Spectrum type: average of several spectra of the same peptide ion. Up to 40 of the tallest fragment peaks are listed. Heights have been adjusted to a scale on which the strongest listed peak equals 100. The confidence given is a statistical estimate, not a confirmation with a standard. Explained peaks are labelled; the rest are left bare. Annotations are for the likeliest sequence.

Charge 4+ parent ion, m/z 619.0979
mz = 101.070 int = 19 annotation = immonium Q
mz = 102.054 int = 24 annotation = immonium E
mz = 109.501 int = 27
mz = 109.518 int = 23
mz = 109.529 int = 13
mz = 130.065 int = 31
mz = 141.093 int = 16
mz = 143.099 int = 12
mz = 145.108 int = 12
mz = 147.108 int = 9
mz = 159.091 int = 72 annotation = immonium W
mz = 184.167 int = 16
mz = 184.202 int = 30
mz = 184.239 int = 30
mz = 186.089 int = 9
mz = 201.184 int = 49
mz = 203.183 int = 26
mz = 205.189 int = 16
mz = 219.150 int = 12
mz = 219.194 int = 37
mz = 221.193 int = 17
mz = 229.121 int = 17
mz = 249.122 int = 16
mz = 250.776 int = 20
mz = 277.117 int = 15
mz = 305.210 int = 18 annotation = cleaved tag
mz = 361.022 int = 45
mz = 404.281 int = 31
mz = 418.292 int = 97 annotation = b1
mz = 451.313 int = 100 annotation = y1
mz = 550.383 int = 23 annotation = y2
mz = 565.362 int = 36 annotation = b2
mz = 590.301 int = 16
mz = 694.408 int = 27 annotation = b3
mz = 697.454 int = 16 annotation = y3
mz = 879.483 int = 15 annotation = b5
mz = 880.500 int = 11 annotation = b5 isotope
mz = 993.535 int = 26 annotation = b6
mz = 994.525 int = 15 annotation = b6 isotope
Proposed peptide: (itraq8)-LFEGQNWQQLVEFVK(itraq8) (99%)
Modifications: an iTRAQ 8-plex tag on the N-terminus and an iTRAQ 8-plex tag on K15
Intensity explained: 48%
Bonds covered: 8 of 14

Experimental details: Species of origin: Arabidopsis thaliana. Fragmentation method: HCD.